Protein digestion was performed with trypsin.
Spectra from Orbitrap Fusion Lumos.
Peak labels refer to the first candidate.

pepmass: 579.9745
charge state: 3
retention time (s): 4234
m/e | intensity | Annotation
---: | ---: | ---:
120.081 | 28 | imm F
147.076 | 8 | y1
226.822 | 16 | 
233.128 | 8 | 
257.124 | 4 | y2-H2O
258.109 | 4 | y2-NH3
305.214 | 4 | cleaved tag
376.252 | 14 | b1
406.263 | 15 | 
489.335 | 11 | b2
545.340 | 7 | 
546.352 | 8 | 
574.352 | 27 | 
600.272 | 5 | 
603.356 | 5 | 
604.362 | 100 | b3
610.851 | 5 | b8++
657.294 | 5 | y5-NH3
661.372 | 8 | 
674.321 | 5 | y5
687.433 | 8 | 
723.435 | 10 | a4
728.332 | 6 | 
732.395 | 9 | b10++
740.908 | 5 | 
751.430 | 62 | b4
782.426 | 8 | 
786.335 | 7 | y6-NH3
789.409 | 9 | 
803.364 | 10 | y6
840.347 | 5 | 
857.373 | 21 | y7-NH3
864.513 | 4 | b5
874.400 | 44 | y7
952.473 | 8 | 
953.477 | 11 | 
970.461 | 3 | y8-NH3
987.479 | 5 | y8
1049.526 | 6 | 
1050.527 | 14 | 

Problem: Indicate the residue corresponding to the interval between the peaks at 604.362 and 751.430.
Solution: The two peaks differ by 147.068; this matches phenylalanine (F), residue mass 147.068.

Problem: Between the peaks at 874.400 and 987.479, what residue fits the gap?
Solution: The spacing comes out at 113.079. That corresponds to leucine or isoleucine (L/I), residue mass 113.084.

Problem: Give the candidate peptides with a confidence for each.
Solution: {"(tmtpro)-ALDFIAERENQQ": "99%"}
Likely co-fragmented peptide: (tmtpro)-TPAIPYEDLSVAR, charge 3, m/z 579.32; its peaks: y5 (545.340), b3 (574.352), b4 (687.433), y7 (789.409), y8 (952.473), y9 (1049.526)